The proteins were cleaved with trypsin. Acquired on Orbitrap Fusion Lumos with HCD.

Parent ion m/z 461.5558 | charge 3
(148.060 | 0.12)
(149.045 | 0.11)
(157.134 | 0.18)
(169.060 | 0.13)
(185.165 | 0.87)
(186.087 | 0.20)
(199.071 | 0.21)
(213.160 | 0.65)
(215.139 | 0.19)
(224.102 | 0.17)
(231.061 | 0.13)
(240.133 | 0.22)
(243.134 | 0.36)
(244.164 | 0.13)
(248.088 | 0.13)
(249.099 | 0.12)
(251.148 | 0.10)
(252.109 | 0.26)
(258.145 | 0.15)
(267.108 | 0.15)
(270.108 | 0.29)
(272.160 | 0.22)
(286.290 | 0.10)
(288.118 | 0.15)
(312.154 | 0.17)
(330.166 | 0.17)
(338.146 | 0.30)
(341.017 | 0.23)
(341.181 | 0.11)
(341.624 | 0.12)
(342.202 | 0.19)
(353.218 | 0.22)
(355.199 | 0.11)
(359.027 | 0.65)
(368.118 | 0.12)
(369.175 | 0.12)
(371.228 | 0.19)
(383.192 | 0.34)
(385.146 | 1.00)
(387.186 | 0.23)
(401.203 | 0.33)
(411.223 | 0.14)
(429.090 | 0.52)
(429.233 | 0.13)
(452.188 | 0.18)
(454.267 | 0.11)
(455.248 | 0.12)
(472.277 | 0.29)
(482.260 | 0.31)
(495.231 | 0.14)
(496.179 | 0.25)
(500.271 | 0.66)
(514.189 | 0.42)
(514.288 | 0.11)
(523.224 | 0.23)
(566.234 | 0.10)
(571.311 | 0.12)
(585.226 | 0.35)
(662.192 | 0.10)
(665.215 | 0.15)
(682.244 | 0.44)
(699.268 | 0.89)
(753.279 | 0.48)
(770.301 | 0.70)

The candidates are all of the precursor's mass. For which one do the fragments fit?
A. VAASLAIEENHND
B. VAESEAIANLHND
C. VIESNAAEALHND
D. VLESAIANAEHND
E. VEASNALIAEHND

Choice D (VLESAIANAEHND). b and y ions that find a matching peak: 2 for A, 3 for B, 5 for C, 10 for D and 5 for E.

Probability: 99%
Assigned peaks:
mz,ion
185.165,a2
186.087,internal AN
213.160,b2
215.139,internal LE-CO
231.061,y2-NH3
243.134,internal LE
248.088,y2
249.099,internal EH-H2O
252.109,internal HN
267.108,internal EH
270.108,internal ESA-H2O
272.160,internal SAI
288.118,internal ESA
312.154,internal LES-H2O
330.166,internal LES
338.146,internal AEH
341.624,y6-NH3 2+
342.202,b3
368.118,y3-NH3
385.146,y3
401.203,internal LESA
411.223,b4-H2O
429.233,b4
452.188,internal NAEH
472.277,a5
482.260,b5-H2O
496.179,y4-H2O
500.271,b5
514.189,y4
585.226,y5
682.244,y6-NH3
699.268,y6
753.279,y7-NH3
770.301,y7